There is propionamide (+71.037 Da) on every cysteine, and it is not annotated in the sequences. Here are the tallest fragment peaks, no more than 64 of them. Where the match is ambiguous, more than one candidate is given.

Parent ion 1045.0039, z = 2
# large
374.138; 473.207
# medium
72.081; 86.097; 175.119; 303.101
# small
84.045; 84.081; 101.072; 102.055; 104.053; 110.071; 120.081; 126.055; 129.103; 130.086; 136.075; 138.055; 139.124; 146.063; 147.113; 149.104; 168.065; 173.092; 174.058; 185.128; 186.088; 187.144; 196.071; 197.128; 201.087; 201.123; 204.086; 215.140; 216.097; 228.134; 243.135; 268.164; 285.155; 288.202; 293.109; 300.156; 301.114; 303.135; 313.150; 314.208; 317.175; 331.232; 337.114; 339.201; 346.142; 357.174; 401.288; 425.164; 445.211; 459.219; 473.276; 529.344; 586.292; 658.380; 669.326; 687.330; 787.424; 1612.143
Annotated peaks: y1 at 175.119; y2 at 288.202; y3 at 401.288; y4 at 529.344; y5 at 658.380; y6 at 787.424; b1 at 174.058; b2 at 303.101; b3 at 374.138; b4 at 473.207; b5 at 586.292; b6 at 687.330; b6-H2O at 669.326; a1 at 146.063; a3 at 346.142; a4 at 445.211; int EA-CO at 173.092; int LT-CO at 187.144; int LT-H2O at 197.128; int EA at 201.087; int LT at 215.140; int EL at 243.135; int EAV at 300.156; int VLT at 314.208; V immonium at 72.081; E-H2O immonium at 84.045; L/I immonium at 86.097; Q immonium at 101.072; E immonium at 102.055; M immonium at 104.053
Best hit: (ac)-MEAVLTEELDEEEQLLR - 0.99
Mods: acetylation on the N-terminus
Theoretical neutral mass: 2087.9933 Da
Cleavages seen: 12 of 16
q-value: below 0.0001
From protein: Deubiquitinase OTUD6B (OTUD6B, Q8N6M0)
Location: 1-17

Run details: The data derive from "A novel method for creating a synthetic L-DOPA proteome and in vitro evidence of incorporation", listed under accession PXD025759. Organism(s): Homo sapiens. The peptides come from proteins digested with trypsin. What were the spectra measured on? Q Exactive.